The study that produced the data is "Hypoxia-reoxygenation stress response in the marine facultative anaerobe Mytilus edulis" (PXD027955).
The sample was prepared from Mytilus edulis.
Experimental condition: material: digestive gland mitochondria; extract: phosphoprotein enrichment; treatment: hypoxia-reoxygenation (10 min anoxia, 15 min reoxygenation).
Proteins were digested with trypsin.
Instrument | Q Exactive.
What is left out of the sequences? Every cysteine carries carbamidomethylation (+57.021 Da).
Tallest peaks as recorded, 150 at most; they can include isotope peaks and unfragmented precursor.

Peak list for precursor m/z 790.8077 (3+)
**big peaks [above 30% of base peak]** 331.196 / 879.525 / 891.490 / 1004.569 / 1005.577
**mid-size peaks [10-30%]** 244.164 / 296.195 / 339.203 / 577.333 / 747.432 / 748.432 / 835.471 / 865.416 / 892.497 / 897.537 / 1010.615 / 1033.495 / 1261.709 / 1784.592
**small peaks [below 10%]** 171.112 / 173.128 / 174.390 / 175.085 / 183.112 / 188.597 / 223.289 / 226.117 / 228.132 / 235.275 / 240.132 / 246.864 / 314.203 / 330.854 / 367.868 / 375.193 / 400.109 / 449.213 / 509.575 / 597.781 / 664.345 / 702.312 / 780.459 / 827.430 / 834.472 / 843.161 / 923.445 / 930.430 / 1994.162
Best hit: ISLLNGVTVIVGSIIGSGIFVSPK (0.90)
Modifications: none; Formula: C110H188N26O31; Monoisotopic mass: 2369.3934 Da; Precursor mass error: +3.3 ppm; Share of listed intensity explained: 68%; From protein: SLC7A8 (MEDL_2940, A0A8S3PUT1); Protein positions: 38-61; Measured neutral mass: 2369.401 Da
Identified fragments: 244.16 = y(2); 331.20 = y(3); 577.33 = y(5); 747.43 = y(7); 834.47 = y(8); 891.49 = y(9); 1004.57 = y(10); 1261.71 = y(13); 314.20 = b(3); 897.54 = b(9); 1010.62 = b(10); 183.11 = b(2)-H2O; 296.20 = b(3)-H2O; 780.46 = b(8)-H2O; 879.53 = b(9)-H2O; 173.13 = a(2); 171.11 = IG internal; 228.13 = LN internal; 835.47 = y(8) isotope; 892.50 = y(9) isotope; 1005.58 = y(10) isotope